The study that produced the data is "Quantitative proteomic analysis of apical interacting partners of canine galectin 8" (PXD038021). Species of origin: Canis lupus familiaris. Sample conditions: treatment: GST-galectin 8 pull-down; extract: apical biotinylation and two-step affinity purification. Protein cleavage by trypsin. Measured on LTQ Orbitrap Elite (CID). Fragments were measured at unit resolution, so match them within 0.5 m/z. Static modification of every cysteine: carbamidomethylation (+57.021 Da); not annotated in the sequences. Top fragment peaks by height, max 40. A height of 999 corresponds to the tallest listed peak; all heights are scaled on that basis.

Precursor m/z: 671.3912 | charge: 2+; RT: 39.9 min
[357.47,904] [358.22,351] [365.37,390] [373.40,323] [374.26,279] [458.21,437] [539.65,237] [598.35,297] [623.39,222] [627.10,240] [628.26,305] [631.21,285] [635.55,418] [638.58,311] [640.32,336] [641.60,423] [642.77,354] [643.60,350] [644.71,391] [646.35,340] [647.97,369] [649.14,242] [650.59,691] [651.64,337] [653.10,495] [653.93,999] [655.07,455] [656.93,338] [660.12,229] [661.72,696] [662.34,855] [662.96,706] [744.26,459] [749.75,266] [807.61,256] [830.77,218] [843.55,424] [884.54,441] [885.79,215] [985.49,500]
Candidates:
- GTIQVVTQGTPLK [98%]
Modifications: none
Error: +1.1 ppm
Explained intensity: 26%
Observed mass: 1340.768 Da
Interpreted peaks:
[357.47,904] [y3] [358.22,351] [n/a] [365.37,390] [n/a] [373.40,323] [n/a] [374.26,279] [n/a] [458.21,437] [y4] [539.65,237] [n/a] [598.35,297] [b6] [623.39,222] [n/a] [627.10,240] [n/a] [628.26,305] [n/a] [631.21,285] [n/a] [635.55,418] [n/a] [638.58,311] [n/a] [640.32,336] [n/a] [641.60,423] [n/a] [642.77,354] [n/a] [643.60,350] [n/a] [644.71,391] [n/a] [646.35,340] [n/a] [647.97,369] [n/a] [649.14,242] [n/a] [650.59,691] [n/a] [651.64,337] [n/a] [653.10,495] [n/a] [653.93,999] [n/a] [655.07,455] [n/a] [656.93,338] [n/a] [660.12,229] [n/a] [661.72,696] [n/a] [662.34,855] [precursor-H2O^2+] [662.96,706] [n/a] [744.26,459] [y7] [749.75,266] [n/a] [807.61,256] [n/a] [830.77,218] [n/a] [843.55,424] [y8] [884.54,441] [b9] [885.79,215] [n/a] [985.49,500] [b10]